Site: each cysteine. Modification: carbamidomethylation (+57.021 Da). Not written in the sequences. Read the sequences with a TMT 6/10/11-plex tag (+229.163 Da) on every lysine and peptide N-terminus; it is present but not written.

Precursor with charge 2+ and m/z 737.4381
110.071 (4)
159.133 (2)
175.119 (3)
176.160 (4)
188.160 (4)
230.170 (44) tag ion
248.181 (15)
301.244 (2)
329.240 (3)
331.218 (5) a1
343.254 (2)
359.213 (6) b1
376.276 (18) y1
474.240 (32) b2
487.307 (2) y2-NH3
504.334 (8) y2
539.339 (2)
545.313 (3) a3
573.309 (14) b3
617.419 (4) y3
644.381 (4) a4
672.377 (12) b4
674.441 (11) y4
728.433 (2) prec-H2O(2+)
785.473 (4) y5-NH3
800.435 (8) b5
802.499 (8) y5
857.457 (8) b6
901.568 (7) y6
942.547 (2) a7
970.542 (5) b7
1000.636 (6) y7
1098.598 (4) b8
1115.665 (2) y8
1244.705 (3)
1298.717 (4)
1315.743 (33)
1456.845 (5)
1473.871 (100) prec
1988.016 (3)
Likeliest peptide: EDVVQGLQK (confidence 0.99)
Mods: only the fixed ones
Error: +0.8 ppm
Bond coverage: 8 of 8
Termini: one end was not made by the enzyme
Order not fixed by the main ion series: none

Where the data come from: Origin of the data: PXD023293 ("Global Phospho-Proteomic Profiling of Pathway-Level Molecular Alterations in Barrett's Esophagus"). Species of origin: Homo sapiens. Sample conditions: material: esophageal biopsy; multiplexed: Barrett's esophagus, paired adjacent normal and non-Barrett's control biopsies. Protease: trypsin. MS/MS acquired on Q Exactive HF-X. These are deconvoluted peaks, so an ion of higher charge, the precursor included, can appear at its 1+ m/z.